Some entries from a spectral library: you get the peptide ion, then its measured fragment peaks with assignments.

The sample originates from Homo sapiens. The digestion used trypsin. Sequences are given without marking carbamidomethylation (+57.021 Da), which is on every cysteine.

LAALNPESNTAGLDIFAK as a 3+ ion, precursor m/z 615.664
[120.081, 52] Imm-F
[129.102, 20] y1-H2O
[130.087, 21] y1-NH3
[136.076, 24]
[143.118, 14] int GL-CO
[147.113, 20] y1
[150.060, 6]
[157.134, 49] a2
[159.091, 9]
[171.113, 9] int GL
[175.119, 11]
[185.129, 59] b2
[187.145, 14]
[199.108, 9] int PE-CO
[199.181, 11]
[200.140, 8] y2-H2O
[201.125, 12] y2-NH3
[209.363, 7]
[212.102, 9] int NP
[215.140, 8]
[216.097, 7] int NT
[218.151, 16] y2
[227.103, 24] int PE
[228.133, 8] int LN
[229.119, 11] int LD
[256.165, 33] b3
[286.140, 11] int GLD
[299.172, 11] int ALN
[323.207, 8]
[337.152, 30]
[357.174, 8]
[365.220, 32] y3
[370.209, 9] int AALN
[408.190, 11]
[410.169, 8]
[428.173, 7]
[430.900, 7]
[448.309, 21]
[466.271, 8] b5-NH3
[478.306, 17] y4
[483.292, 24] b5
[511.217, 10]
[566.373, 11]
[579.365, 9]
[593.329, 19] y5
[598.348, 10]
[655.330, 8]
[706.427, 8]
[710.387, 15]
[730.355, 10] y14-NH3^2
[763.435, 100] y7
[834.476, 50] y8
[935.507, 10]
[936.526, 8]
[1011.513, 8] b10
[1118.587, 8] y11-H2O
[1119.605, 10]
[1136.600, 13] y11
[1344.664, 30]
[1842.764, 8]
Estimated probability: 99%

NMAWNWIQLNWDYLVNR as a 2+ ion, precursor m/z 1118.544
[120.081, 29]
[129.102, 9]
[136.076, 32] Imm-Y
[138.055, 10]
[146.396, 8]
[159.091, 13] Imm-W
[175.119, 21] y1
[246.091, 12] b2
[268.130, 11]
[268.167, 11]
[289.160, 9] y2
[317.129, 16] b3
[664.374, 19] y5
[671.335, 14]
[692.447, 32]
[758.906, 9]
[761.890, 9]
[793.499, 12]
[803.327, 8] b6
[940.544, 10]
[1079.540, 20] y8
[1129.671, 10]
[1192.607, 16] y9
[1194.630, 11]
[1195.592, 13]
[1225.693, 100]
[1277.629, 12]
[1303.703, 9]
[1320.667, 35] y10
[1321.690, 19]
[1360.659, 9]
[1433.755, 38] y11
[1445.721, 9]
[1502.811, 33]
[1587.809, 14]
[1619.868, 13]
[1620.816, 11]
[1733.863, 15] y13
Estimated probability: 99%

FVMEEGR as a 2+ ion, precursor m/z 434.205
[120.081, 77] Imm-F
[129.102, 48]
[129.114, 4] Imm-R
[130.086, 40]
[133.590, 8]
[136.076, 65]
[147.113, 38]
[147.587, 7]
[157.134, 6]
[168.069, 5]
[171.149, 10]
[175.119, 10] y1
[177.103, 8]
[185.129, 4]
[199.109, 4]
[215.140, 6]
[219.149, 51] a2
[226.119, 8]
[227.102, 5]
[232.140, 11] y2
[235.109, 7]
[243.135, 7]
[244.131, 6]
[246.638, 9]
[247.108, 9]
[247.144, 11] b2
[248.162, 6]
[262.141, 22]
[275.103, 6]
[277.143, 19]
[279.099, 6]
[294.168, 18]
[310.177, 4]
[340.187, 5]
[350.675, 4]
[361.185, 11] y3
[390.130, 4] int MEE
[416.251, 15]
[424.240, 4]
[425.205, 19]
[490.222, 11] y4
[492.270, 4]
[503.237, 6]
[520.263, 77]
[536.231, 13]
[540.245, 6]
[554.240, 13]
[582.315, 4]
[585.229, 5]
[605.353, 46]
[615.336, 4]
[621.266, 99] y5
[633.347, 100]
[640.309, 4]
[667.330, 8]
[668.303, 15]
[684.305, 6]
[718.439, 28]
[720.328, 13] y6
[746.434, 43]
[751.347, 4]
[755.340, 7]
[847.479, 13]
[875.474, 69]
Estimated probability: 99%

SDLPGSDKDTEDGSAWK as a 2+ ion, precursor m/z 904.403
[120.081, 8]
[129.103, 7] y1-H2O
[130.086, 3] y1-NH3
[132.083, 2]
[143.082, 3]
[147.113, 6] y1
[159.092, 11] Imm-W
[171.077, 6]
[175.119, 10]
[175.279, 3]
[175.301, 3]
[177.103, 3]
[203.067, 5] b2
[316.153, 6] b3
[333.198, 16] y2
[339.137, 3]
[357.143, 9] int PGSD
[390.234, 3]
[548.280, 13] y5
[600.252, 3]
[663.316, 7] y6
[664.308, 5]
[698.308, 4] y13^2
[737.840, 6] y14-H2O^2
[789.434, 3]
[803.379, 7] y15^2
[803.866, 12]
[804.355, 4]
[805.361, 8]
[830.359, 3]
[887.454, 4]
[893.411, 3] y8
[945.389, 6]
[975.425, 5]
[1007.458, 4]
[1008.409, 5] y9
[1031.824, 3]
[1046.985, 4]
[1060.491, 3]
[1088.501, 4]
[1136.522, 7] y10
[1160.478, 6]
[1261.545, 4]
[1475.640, 5] b15
[1483.776, 22]
[1492.652, 100] y14
[1789.795, 9]
Estimated probability: 99%